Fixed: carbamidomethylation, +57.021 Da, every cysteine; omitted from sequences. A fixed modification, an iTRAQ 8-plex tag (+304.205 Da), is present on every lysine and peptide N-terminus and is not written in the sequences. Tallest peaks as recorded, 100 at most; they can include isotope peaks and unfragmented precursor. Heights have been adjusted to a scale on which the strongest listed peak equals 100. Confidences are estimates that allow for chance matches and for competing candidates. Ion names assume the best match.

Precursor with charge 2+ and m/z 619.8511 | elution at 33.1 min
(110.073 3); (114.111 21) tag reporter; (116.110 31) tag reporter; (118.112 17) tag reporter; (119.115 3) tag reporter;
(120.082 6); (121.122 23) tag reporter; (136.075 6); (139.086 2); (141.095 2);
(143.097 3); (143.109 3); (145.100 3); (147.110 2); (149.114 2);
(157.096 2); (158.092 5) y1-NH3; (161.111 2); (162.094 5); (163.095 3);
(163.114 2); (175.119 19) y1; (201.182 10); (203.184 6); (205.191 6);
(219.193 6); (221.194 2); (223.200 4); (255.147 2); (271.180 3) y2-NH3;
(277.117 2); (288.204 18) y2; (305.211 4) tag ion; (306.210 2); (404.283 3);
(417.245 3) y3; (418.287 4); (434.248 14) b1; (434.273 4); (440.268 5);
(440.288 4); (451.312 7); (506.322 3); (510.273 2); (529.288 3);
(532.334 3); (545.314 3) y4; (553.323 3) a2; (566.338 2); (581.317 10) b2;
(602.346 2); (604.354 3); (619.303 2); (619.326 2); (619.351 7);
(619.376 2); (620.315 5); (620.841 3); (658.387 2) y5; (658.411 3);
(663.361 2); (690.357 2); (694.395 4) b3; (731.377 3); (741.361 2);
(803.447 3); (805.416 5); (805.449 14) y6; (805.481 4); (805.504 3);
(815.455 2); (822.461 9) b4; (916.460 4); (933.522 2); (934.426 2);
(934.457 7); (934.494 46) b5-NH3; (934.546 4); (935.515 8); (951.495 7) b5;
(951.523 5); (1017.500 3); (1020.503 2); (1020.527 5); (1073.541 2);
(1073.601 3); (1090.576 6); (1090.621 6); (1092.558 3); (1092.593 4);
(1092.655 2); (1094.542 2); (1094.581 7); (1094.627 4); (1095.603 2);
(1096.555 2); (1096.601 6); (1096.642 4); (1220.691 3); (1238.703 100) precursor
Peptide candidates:
* EFLQELR | 0.99
Error: -7.8 ppm
Intensity explained: 56%
Backbone bonds with an ion: 6 of 6
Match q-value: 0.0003
Protein: Rootletin-like coiled-coil domain-containing protein (CROCC, A0ABI7Z752)
Neutral mass: 1237.688 Da

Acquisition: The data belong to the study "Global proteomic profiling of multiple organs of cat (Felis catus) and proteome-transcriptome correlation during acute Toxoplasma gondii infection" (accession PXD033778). The sample was taken from Felis catus. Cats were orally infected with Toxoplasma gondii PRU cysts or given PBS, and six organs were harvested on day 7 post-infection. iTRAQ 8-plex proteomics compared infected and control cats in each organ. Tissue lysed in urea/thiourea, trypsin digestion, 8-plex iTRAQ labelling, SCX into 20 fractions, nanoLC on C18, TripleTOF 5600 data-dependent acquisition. Recorded for this sample: time: 7 days post-infection. Protease used: trypsin. What were the spectra measured on? TripleTOF 5600.